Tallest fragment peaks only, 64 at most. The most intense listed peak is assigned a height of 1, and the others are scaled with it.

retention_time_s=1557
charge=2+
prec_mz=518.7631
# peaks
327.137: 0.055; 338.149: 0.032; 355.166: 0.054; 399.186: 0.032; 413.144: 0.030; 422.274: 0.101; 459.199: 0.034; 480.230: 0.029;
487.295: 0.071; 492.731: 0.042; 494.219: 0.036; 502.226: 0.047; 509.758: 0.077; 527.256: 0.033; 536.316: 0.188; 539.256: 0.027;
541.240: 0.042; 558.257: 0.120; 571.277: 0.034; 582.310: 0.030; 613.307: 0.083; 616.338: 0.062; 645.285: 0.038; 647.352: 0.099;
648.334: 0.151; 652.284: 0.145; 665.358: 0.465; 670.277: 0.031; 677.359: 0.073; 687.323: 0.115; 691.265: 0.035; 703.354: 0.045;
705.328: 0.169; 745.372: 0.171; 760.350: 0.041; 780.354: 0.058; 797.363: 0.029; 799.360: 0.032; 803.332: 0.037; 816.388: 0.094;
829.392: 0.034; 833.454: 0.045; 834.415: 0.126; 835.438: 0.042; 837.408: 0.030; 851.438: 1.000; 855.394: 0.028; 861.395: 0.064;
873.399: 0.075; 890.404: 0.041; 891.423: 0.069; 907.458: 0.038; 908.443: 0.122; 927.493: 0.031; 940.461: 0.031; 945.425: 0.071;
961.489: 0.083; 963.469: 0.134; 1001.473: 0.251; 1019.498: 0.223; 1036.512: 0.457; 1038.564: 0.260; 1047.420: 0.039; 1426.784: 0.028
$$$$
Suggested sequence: GQWENKFK, near certain
Theoretical neutral mass: 1035.5138 Da | Mass error: -2.1 ppm | Matched intensity: 44% | Cleavages seen: 5 of 7 | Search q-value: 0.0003 | Source protein: Serpin B4 (SERPINB4, P48594) | Residues: 184-191 | Neutral mass: 1035.512 Da
Peak assignments: 851.44 y(6); 665.36 y(5); 1036.51 precursor; 536.32 y(4); 648.33 y(5)-NH3; 834.42 y(6)-NH3; 422.27 y(3); 647.35 y(5)-H2O; 961.49 y(7)-H2O; 509.76 precursor-H2O^2+; 890.40 b(7)

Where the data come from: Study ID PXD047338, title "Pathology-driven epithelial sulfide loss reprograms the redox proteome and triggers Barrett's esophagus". Organism(s): Homo sapiens. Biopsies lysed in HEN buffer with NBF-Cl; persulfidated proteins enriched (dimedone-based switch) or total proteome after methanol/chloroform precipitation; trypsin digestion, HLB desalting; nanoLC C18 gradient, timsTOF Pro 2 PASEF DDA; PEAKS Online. Recorded for this sample: material: esophageal biopsy. The proteins were cleaved with trypsin. Data acquired on timsTOF Pro 2.